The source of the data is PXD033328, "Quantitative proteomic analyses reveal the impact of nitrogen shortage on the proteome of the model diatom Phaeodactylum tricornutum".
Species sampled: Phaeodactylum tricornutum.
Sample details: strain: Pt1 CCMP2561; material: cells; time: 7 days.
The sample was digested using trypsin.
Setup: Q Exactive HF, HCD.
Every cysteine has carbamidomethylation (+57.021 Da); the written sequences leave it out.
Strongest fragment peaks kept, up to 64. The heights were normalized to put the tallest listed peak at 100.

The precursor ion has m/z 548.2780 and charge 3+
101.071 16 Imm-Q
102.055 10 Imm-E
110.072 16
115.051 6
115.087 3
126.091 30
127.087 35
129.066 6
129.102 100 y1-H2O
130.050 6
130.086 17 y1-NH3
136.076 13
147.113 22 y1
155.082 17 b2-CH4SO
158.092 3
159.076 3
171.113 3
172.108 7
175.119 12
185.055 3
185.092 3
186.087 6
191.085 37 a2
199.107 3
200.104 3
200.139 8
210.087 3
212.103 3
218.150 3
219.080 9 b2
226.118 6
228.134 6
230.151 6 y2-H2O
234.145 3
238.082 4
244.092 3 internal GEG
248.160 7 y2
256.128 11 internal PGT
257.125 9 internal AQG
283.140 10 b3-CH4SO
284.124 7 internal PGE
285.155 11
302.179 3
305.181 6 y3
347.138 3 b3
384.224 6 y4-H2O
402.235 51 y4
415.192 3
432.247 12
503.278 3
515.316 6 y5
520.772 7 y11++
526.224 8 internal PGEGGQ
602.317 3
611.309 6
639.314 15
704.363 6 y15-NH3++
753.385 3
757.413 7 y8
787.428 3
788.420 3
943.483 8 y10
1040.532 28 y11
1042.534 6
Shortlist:
1) M[Oxidation]AQGAKPGEGGQLPGTK | 99%
PTMs: oxidation on M1
Chemical formula: C68H115N21O24S
Calculated monoisotopic mass: 1641.8145 Da
Species: Phaeodactylum tricornutum